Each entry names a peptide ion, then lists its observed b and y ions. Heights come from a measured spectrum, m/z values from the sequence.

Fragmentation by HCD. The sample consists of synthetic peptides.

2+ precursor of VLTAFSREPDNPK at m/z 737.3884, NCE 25
213.160 26 b2
244.166 88 y2
314.207 8 b3
358.208 100 y3
545.270 5 y9++
570.288 47 y5
580.788 18 y10++
631.312 85 y11++
664.336 6 b12++
687.854 21 y12++
699.331 6 y6
775.446 6 b7
904.489 55 b8
942.464 21 y8
1089.532 20 y9
1116.568 99 b10
1160.569 9 y10
1230.611 93 b11
1261.617 25 y11

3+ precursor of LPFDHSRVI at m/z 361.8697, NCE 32
132.102 7 y1
211.144 1 b2
231.170 2 y2
306.185 34 y5++
349.169 2 b6++
363.698 22 y6++
387.271 8 y3
437.233 30 y7++
474.303 57 y4
476.754 4 b8++
485.759 30 y8++
611.362 100 y5
726.389 72 y6
873.458 59 y7

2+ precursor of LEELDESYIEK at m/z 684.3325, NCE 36
147.113 15 y1
243.134 100 b2
276.155 25 y2
372.177 26 b3
389.239 26 y3
552.303 17 y4
639.335 26 y5
768.377 19 y6
883.404 32 y7
979.425 2 b8
996.488 19 y8
1125.531 19 y9
1254.574 7 y10

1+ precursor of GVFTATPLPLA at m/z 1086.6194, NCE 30
203.139 2 y2
300.192 100 y3
304.166 2 b3
405.213 4 b4
413.276 4 y4
476.250 5 b5
510.329 30 y5
577.298 8 b6
611.376 9 y6
674.351 5 b7
787.435 10 b8

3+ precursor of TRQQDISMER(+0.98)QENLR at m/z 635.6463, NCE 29
175.119 14 y1
258.156 4 b2
288.203 9 y2
315.154 20 b5++
330.177 9 y5++
371.696 7 b6++
402.246 22 y3
408.720 4 y6++
415.212 29 b7++
480.732 5 b8++
514.273 10 b4
531.289 51 y4
538.761 6 y8++
545.253 10 b9++
629.300 74 b5
659.347 100 y5
742.384 65 b6
816.432 23 y6
829.416 74 b7
945.475 18 y7
960.457 39 b8
1076.515 8 y8
1089.499 26 b9
1163.547 13 y9
1246.584 2 b10

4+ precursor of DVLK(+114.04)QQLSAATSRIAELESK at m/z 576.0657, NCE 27
147.113 2 y1
215.103 28 b2
234.145 10 y2
328.187 5 b3
349.695 2 b5++
413.725 3 b6++
454.912 1 y13+++
470.267 2 b7++
476.271 2 y4
513.783 2 b8++
516.788 2 y9++
567.312 12 y10++
570.325 4 b4
602.830 21 y11++
605.314 2 y5
638.349 30 y12++
647.025 2 b17+++
658.692 32 y17+++
681.865 100 y13++
696.387 76 y18+++
698.383 3 b5
729.409 1 y19+++
738.407 22 y14++
802.436 7 y15++
826.442 10 b6
866.465 12 y16++
939.526 2 b7